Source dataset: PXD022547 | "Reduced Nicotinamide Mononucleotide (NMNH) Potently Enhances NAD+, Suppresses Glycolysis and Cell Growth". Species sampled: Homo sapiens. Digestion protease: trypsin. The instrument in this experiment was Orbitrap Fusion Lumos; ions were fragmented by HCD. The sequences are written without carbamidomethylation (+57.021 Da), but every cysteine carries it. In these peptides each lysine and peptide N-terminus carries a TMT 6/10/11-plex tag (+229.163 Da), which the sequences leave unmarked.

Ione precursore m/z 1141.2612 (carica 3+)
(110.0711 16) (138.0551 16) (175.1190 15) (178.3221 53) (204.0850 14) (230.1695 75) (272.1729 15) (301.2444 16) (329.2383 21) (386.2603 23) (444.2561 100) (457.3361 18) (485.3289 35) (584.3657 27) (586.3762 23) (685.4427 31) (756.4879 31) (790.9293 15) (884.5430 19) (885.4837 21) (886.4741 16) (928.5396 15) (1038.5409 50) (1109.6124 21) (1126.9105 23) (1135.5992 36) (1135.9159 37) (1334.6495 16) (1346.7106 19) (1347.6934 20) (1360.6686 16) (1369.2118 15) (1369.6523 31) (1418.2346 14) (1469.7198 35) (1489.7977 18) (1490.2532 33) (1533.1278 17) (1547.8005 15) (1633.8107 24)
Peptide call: VGVTVAQTTMEPHLLEACVRDVLNDTAPR [very likely]
Mods: only the fixed ones | Elemental formula: C143[13C]4H246N41[15N]O47S2 | Matched intensity: 60% | Cleavages seen: 13 of 28 | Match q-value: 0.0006 | Protein's organism: Homo sapiens
Peak identities: y1 at 175.1190, y2 at 272.1729, y4 at 444.2561, y8 at 885.4837, y18 2+ at 1038.5409, b1 at 329.2383, b2 at 386.2603, b3 at 485.3289, b4 at 586.3762, b5 at 685.4427, b6 at 756.4879, b7 at 884.5430, b11 at 1346.7106, b13 2+ at 790.9293, y13-NH3 at 1469.7198, y24-NH3 2+ at 1360.6686, a1 at 301.2444, a3 at 457.3361, precursor-NH3 3+ at 1135.5992, H immonium at 110.0711, intact tag at 230.1695